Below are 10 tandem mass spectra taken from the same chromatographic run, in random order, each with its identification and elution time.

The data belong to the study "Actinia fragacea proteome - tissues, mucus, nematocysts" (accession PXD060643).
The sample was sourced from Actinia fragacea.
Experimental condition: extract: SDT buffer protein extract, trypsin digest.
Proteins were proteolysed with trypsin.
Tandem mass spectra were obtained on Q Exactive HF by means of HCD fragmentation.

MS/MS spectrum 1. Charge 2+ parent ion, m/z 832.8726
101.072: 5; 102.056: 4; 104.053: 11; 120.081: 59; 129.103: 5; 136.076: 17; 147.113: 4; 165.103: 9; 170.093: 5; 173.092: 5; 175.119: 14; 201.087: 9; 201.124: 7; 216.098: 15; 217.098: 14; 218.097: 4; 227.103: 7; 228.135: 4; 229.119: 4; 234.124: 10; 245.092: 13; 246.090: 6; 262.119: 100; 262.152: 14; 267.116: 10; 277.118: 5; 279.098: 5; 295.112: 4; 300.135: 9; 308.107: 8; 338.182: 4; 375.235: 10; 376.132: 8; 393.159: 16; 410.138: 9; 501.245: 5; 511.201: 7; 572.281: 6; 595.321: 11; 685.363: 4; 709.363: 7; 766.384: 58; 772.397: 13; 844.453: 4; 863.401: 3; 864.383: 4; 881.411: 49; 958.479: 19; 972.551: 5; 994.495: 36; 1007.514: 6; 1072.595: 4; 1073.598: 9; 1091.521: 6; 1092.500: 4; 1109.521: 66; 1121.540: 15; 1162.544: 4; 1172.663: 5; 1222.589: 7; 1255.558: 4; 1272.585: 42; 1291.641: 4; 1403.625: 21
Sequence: FNMYDLDGNGYISR, confident
Labelled peaks:
* 175.119 = y1 +R
* 262.152 = y2 +S
* 375.235 = y3 +I
* 595.321 = y5 +GY
* 709.363 = y6 +N
* 766.384 = y7 +G
* 881.411 = y8 +D
* 994.495 = y9 +L
* 1109.521 = y10 +D
* 1272.585 = y11 +Y
* 1403.625 = y12 +M
* 262.119 = b2 +FN
* 393.159 = b3 +M
* 863.401 = y8-H2O
* 864.383 = y8-NH3
* 1091.521 = y10-H2O
* 1092.500 = y10-NH3
* 1255.558 = y11-NH3
* 245.092 = b2-NH3
* 376.132 = b3-NH3
* 234.124 = a2
* 201.124 = IS internal
* 218.097 = NM-CO internal
* 229.119 = DL internal
* 246.090 = NM internal
* 267.116 = MY-CO internal
* 279.098 = YD internal
* 295.112 = MY internal
* 410.138 = MYD internal
* 104.053 = immonium M
* 120.081 = immonium F
* 136.076 = immonium Y
Eluted at 59.9 min

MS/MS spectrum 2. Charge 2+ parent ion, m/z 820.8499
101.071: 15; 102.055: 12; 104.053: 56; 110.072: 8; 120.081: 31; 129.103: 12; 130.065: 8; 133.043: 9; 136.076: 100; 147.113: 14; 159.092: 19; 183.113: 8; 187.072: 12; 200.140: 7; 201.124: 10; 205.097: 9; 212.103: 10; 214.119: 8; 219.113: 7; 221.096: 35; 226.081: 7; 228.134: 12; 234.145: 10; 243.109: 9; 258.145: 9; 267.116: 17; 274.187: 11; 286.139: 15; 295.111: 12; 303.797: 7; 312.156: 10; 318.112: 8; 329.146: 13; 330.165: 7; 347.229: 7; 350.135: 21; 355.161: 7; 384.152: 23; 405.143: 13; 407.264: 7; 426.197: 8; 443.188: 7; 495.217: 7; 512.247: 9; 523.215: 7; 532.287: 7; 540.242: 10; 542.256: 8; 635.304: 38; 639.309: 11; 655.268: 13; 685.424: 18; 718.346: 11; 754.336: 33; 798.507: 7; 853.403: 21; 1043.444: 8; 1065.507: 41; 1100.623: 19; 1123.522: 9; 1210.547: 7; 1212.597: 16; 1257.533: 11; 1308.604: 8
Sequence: VDPNGDGVVSMGEYMA, confident
Labelled peaks:
* 221.096 = y2 +MA
* 384.152 = y3 +Y
* 1043.444 = y10
* 312.156 = b3 +VDP
* 426.197 = b4 +N
* 655.268 = b7 +GDG
* 754.336 = b8 +V
* 853.403 = b9 +V
* 1257.533 = b13
* 318.112 = MGE internal
* 329.146 = GDGV internal
* 350.135 = GEY internal
* 405.143 = SMGE internal
* 540.242 = PNGDGV internal
* 102.055 = immonium E
* 104.053 = immonium M
* 136.076 = immonium Y
Eluted at 65.5 min

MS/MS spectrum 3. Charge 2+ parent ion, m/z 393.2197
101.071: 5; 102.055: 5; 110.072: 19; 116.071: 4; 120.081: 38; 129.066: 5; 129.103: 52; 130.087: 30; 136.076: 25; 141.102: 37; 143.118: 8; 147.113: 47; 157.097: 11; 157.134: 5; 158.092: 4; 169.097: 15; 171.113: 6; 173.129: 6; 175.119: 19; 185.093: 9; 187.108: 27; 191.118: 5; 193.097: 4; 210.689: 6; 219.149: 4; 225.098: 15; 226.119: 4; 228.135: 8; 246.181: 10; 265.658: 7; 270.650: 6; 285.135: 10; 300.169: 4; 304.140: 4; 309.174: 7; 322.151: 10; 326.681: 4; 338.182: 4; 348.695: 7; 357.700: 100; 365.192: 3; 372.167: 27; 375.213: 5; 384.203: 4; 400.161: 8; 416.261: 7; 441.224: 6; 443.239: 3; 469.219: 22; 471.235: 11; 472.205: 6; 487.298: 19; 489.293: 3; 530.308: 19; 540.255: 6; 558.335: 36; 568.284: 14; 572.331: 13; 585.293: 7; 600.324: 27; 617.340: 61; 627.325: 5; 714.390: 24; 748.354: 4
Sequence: APSHFVK, probable
Labelled peaks:
* 147.113 = y1 +K
* 246.181 = y2 +V
* 530.308 = y4 +HF
* 265.658 = y4²⁺
* 617.340 = y5 +S
* 309.174 = y5²⁺
* 714.390 = y6 +P
* 357.700 = y6²⁺
* 169.097 = b2 +AP
* 540.255 = b5 +SHF
* 129.103 = y1-H2O
* 130.087 = y1-NH3
* 300.169 = y5-H2O²⁺
* 348.695 = y6-H2O²⁺
* 141.102 = a2
* 228.135 = a3
* 157.097 = PS-CO internal
* 185.093 = PS internal
* 225.098 = SH internal
* 285.135 = HF internal
* 304.140 = PSH-H2O internal
* 322.151 = PSH internal
* 372.167 = SHF internal
* 384.203 = HFV internal
* 469.219 = PSHF internal
* 471.235 = SHFV internal
* 568.284 = PSHFV internal
* 110.072 = immonium H
* 120.081 = immonium F
Eluted at 14.9 min

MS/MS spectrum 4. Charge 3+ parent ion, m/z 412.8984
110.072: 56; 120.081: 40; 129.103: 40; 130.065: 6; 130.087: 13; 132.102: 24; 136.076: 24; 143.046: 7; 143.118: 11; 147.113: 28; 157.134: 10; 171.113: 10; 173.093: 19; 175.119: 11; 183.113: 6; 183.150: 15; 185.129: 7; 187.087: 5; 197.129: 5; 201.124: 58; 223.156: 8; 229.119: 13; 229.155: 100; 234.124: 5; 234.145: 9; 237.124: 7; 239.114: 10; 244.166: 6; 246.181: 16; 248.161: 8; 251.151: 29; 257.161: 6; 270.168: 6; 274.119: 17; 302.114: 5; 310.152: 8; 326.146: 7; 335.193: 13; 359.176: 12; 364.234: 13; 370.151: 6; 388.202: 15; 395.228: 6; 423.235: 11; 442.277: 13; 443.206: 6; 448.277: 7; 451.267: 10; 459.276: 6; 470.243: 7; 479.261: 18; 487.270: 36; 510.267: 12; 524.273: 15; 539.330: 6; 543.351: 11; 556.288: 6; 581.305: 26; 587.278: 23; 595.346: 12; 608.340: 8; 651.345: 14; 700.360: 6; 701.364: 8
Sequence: KQMVVDILHPG, confident
Labelled peaks:
* 173.093 = y2 +PG
* 310.152 = y3 +H
* 423.235 = y4 +L
* 651.345 = y6 +DI
* 257.161 = b2 +KQ
* 388.202 = b3 +M
* 487.270 = b4 +V
* 701.364 = b6 +VD
* 470.243 = b4-NH3
* 459.276 = a4
* 110.072 = immonium H
Eluted at 39.2 min

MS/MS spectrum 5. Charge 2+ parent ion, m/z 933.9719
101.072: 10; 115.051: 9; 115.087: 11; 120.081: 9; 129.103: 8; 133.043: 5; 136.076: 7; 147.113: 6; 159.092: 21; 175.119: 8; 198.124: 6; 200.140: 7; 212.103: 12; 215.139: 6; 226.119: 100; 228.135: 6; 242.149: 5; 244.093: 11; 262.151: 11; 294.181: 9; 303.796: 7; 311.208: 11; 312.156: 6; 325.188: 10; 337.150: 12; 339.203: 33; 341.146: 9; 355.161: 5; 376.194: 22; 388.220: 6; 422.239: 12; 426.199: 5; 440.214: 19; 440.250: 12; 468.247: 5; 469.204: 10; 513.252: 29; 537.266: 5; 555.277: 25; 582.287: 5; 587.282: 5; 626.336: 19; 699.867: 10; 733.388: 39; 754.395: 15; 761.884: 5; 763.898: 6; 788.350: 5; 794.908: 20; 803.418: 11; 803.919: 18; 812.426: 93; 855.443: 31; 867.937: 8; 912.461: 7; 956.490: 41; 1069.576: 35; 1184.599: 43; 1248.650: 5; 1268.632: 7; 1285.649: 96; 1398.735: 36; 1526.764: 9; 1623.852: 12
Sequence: [Carbamyl]-AEPQITDLTTQLHNSR, probable
Labelled peaks:
* 175.119 = y1 +R
* 262.151 = y2 +S
* 376.194 = y3 +N
* 513.252 = y4 +H
* 626.336 = y5 +L
* 754.395 = y6 +Q
* 855.443 = y7 +T
* 956.490 = y8 +T
* 1069.576 = y9 +L
* 1184.599 = y10 +D
* 1285.649 = y11 +T
* 1398.735 = y12 +I
* 699.867 = y12²⁺
* 763.898 = y13²⁺ +Q
* 1623.852 = y14 +P
* 812.426 = y14²⁺
* 115.051 = b1 +[Carbamyl]-A
* 244.093 = b2 +E
* 341.146 = b3 +P
* 469.204 = b4 +Q
* 582.287 = b5 +I
* 1268.632 = y11-NH3
* 803.418 = y14-H2O²⁺
* 803.919 = y14-NH3²⁺
* 867.937 = y15-H2O²⁺
* 198.124 = PQ-CO internal
* 215.139 = IT internal
* 226.119 = PQ internal
* 242.149 = QI internal
* 337.150 = EPQ-H2O internal
* 339.203 = PQI internal
* 355.161 = EPQ internal
* 440.250 = PQIT internal
* 468.247 = EPQI internal
* 555.277 = PQITD internal
* 101.072 = immonium Q
Eluted at 54.8 min

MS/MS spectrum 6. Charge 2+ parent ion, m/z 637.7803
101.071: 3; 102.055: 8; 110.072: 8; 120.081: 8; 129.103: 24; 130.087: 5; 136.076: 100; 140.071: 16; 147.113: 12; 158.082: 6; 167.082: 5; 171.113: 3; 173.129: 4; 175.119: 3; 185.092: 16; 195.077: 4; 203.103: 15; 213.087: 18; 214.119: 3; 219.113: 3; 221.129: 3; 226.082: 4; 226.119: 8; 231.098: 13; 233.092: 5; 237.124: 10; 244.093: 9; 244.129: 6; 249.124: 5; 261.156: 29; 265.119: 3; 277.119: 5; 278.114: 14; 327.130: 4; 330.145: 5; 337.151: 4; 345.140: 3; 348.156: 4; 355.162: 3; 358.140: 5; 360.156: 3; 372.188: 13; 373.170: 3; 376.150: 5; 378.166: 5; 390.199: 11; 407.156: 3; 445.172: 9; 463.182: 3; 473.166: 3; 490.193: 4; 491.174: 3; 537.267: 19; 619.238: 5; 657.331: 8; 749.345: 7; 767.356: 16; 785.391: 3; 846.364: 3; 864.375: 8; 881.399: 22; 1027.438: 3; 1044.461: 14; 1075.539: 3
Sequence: ETYNETFENK, confident
Labelled peaks:
* 147.113 = y1 +K
* 261.156 = y2 +N
* 390.199 = y3 +E
* 537.267 = y4 +F
* 767.356 = y6 +ET
* 881.399 = y7 +N
* 1044.461 = y8 +Y
* 231.098 = b2 +ET
* 129.103 = y1-H2O
* 130.087 = y1-NH3
* 244.129 = y2-NH3
* 372.188 = y3-H2O
* 373.170 = y3-NH3
* 749.345 = y6-H2O
* 864.375 = y7-NH3
* 1027.438 = y8-NH3
* 213.087 = b2-H2O
* 376.150 = b3-H2O
* 490.193 = b4-H2O
* 491.174 = b4-NH3
* 619.238 = b5-H2O
* 102.055 = a1
* 203.103 = a2
* 221.129 = TF-CO internal
* 226.082 = NE-H2O internal
* 237.124 = TY-CO internal
* 244.093 = NE internal
* 249.124 = TF internal
* 265.119 = TY internal
* 277.119 = FE internal
* 278.114 = YN internal
* 327.130 = NET-H2O internal
* 345.140 = NET internal
* 360.156 = ETF-H2O internal
* 378.166 = ETF internal
* 407.156 = YNE internal
* 120.081 = immonium F
* 136.076 = immonium Y
Eluted at 22.4 min

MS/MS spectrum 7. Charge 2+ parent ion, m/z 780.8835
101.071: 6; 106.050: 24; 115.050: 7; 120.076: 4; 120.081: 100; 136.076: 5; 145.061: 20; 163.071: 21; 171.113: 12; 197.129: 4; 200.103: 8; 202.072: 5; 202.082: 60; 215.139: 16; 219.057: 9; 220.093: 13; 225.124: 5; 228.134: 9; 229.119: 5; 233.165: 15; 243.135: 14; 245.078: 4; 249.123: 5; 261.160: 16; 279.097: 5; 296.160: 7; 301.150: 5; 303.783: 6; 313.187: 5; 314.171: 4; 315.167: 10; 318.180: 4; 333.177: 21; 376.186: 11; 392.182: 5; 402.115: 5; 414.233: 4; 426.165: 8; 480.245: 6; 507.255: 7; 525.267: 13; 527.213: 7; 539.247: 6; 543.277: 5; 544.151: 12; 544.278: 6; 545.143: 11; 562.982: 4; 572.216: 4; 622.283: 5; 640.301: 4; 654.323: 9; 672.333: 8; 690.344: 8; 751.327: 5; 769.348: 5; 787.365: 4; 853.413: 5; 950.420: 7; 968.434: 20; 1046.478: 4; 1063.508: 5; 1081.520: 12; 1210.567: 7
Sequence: ELAQTFYDLFLGGS, confident
Labelled peaks:
* 106.050 = y1 +S
* 163.071 = y2 +G
* 220.093 = y3 +G
* 333.177 = y4 +L
* 480.245 = y5 +F
* 243.135 = b2 +EL
* 314.171 = b3 +A
* 543.277 = b5 +QT
* 690.344 = b6 +F
* 853.413 = b7 +Y
* 968.434 = b8 +D
* 1081.520 = b9 +L
* 145.061 = y2-H2O
* 202.082 = y3-H2O
* 315.167 = y4-H2O
* 225.124 = b2-H2O
* 296.160 = b3-H2O
* 525.267 = b5-H2O
* 672.333 = b6-H2O
* 950.420 = b8-H2O
* 1063.508 = b9-H2O
* 1210.567 = b10-H2O
* 215.139 = a2
* 115.050 = GG internal
* 171.113 = LG internal
* 200.103 = AQ internal
* 228.134 = LGG internal
* 229.119 = DL internal
* 233.165 = LF-CO internal
* 249.123 = TF internal
* 261.160 = LF internal
* 279.097 = YD internal
* 301.150 = AQT internal
* 313.187 = LAQ internal
* 318.180 = FLG internal
* 376.186 = DLF internal
* 392.182 = YDL internal
* 414.233 = LAQT internal
* 426.165 = FYD internal
* 527.213 = TFYD internal
* 539.247 = FYDL internal
* 101.071 = immonium Q
* 120.081 = immonium F
* 136.076 = immonium Y
Eluted at 78.4 min

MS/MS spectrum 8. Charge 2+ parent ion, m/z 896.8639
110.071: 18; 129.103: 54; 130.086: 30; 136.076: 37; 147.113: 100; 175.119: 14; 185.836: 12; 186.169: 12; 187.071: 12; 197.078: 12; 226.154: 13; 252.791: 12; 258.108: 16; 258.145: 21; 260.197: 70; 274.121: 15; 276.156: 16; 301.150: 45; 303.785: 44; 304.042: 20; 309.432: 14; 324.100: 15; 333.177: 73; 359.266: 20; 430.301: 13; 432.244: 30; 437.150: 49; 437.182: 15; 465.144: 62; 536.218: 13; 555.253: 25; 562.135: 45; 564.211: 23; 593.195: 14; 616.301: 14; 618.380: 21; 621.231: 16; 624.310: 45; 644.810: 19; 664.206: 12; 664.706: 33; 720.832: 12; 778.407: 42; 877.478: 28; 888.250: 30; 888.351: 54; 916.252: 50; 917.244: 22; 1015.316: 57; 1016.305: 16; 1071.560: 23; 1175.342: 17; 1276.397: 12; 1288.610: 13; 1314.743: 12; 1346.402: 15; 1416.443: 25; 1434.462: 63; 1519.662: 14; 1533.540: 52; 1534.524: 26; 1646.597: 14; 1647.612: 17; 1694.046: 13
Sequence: C[Pyro-carbamidomethyl]C[Carbamidomethyl]SNGC[Carbamidomethyl]GHVC[Carbamidomethyl]TSAVLK, probable
Labelled peaks:
* 147.113 = y1 +K
* 260.197 = y2 +L
* 359.266 = y3 +V
* 430.301 = y4 +A
* 618.380 = y6 +TS
* 778.407 = y7 +C[Carbamidomethyl]
* 877.478 = y8 +V
* 1071.560 = y10 +GH
* 616.301 = y11²⁺ +C[Carbamidomethyl]
* 1288.610 = y12 +G
* 644.810 = y12²⁺
* 304.042 = b2 +C[Pyro-carbamidomethyl]C[Carbamidomethyl]
* 562.135 = b5 +SNG
* 916.252 = b8 +C[Carbamidomethyl]GH
* 1015.316 = b9 +V
* 1175.342 = b10 +C[Carbamidomethyl]
* 1276.397 = b11 +T
* 1434.462 = b13 +SA
* 1533.540 = b14 +V
* 1646.597 = b15 +L
* 129.103 = y1-H2O
* 130.086 = y1-NH3
* 1346.402 = b12-NH3
* 1416.443 = b13-H2O
* 888.250 = a8
* 888.351 = prec-NH3²⁺
* 258.145 = SAV internal
* 110.071 = immonium H
* 1647.612 = b15 M+1
Eluted at 31.2 min

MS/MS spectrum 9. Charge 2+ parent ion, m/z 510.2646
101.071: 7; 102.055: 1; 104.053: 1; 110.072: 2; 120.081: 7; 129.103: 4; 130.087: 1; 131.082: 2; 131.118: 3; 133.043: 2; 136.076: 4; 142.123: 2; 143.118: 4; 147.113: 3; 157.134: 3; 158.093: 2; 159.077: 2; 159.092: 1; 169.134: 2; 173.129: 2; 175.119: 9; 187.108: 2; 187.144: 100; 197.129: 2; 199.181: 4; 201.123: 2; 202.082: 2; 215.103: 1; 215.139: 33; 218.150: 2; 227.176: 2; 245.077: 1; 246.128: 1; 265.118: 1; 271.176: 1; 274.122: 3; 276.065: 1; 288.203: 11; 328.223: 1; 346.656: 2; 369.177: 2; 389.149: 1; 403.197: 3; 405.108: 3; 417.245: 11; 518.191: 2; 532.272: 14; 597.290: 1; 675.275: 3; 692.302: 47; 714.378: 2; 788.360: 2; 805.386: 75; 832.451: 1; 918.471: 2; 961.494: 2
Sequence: TLLC[Carbamidomethyl]DELR, confident
Labelled peaks:
* 175.119 = y1 +R
* 288.203 = y2 +L
* 417.245 = y3 +E
* 532.272 = y4 +D
* 692.302 = y5 +C[Carbamidomethyl]
* 346.656 = y5²⁺
* 805.386 = y6 +L
* 403.197 = y6²⁺
* 918.471 = y7 +L
* 215.139 = b2 +TL
* 328.223 = b3 +L
* 158.093 = y1-NH3
* 271.176 = y2-NH3
* 675.275 = y5-NH3
* 788.360 = y6-NH3
* 197.129 = b2-H2O
* 187.144 = a2
* 199.181 = LL-CO internal
* 227.176 = LL internal
* 245.077 = DE internal
* 246.128 = LC[Carbamidomethyl]-CO internal
* 274.122 = LC[Carbamidomethyl] internal
* 276.065 = C[Carbamidomethyl]D internal
* 389.149 = LC[Carbamidomethyl]D internal
* 405.108 = C[Carbamidomethyl]DE internal
* 518.191 = LC[Carbamidomethyl]DE internal
* 102.055 = immonium E
* 133.043 = immonium C(cam)
Eluted at 38.4 min

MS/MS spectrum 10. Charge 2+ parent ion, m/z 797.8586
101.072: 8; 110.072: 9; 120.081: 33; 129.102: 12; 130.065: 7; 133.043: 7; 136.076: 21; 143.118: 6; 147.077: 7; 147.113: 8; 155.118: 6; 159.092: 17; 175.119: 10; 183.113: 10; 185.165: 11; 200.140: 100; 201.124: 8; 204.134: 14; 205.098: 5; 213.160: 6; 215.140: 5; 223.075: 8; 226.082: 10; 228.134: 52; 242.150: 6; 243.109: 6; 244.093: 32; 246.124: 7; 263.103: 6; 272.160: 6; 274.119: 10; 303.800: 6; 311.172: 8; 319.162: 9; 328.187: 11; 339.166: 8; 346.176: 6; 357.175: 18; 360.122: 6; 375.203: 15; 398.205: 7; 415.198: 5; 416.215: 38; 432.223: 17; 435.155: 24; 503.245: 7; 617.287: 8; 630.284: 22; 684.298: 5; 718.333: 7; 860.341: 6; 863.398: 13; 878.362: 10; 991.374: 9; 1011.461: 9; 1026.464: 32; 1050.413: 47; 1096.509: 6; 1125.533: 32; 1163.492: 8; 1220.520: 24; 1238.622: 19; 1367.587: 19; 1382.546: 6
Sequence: NIFGIGDC[Carbamidomethyl]TNSPN[Deamidated]GK, probable
Labelled peaks:
* 147.113 = y1 +K
* 204.134 = y2 +G
* 319.162 = y3 +N[Deamidated]
* 416.215 = y4 +P
* 503.245 = y5 +S
* 617.287 = y6 +N
* 718.333 = y7 +T
* 878.362 = y8 +C[Carbamidomethyl]
* 1050.413 = y10 +GD
* 1163.492 = y11 +I
* 1220.520 = y12 +G
* 1367.587 = y13 +F
* 684.298 = y13²⁺
* 228.134 = b2 +NI
* 375.203 = b3 +F
* 432.223 = b4 +G
* 129.102 = y1-H2O
* 398.205 = y4-H2O
* 415.198 = b4-NH3
* 200.140 = a2
* 205.098 = FG internal
* 120.081 = immonium F
* 133.043 = immonium C(cam)
Eluted at 49.8 min